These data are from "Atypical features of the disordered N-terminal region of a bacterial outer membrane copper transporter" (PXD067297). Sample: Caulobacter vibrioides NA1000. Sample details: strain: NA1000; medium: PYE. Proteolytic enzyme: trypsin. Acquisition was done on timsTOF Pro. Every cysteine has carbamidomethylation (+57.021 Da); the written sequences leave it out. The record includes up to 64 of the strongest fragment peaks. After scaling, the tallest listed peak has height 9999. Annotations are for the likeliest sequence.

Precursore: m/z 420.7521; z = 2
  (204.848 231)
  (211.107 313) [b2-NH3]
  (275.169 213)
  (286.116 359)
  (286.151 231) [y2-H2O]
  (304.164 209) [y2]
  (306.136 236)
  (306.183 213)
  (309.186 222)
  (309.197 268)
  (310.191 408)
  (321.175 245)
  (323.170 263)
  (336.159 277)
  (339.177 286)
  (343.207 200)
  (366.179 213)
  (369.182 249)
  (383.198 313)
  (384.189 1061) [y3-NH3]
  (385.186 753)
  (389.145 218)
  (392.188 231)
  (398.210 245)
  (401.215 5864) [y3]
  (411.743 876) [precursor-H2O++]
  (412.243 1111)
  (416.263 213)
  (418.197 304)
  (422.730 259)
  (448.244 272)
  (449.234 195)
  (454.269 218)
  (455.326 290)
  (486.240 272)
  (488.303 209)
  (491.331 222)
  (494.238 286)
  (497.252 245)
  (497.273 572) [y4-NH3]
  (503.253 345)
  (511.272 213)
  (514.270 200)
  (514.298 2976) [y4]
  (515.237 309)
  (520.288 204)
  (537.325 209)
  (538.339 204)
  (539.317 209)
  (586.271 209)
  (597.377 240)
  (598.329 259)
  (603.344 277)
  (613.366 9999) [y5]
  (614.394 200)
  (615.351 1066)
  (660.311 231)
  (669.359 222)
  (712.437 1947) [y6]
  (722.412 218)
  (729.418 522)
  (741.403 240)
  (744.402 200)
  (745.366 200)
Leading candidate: QVVIPER, probability 0.99
Mods: none; Chemical formula: C37H65N11O11; Precursor mass error: +3.7 ppm; Species: Caulobacter vibrioides; Observed mass: 839.490 Da; Residues whose order the peaks leave open: E6-R7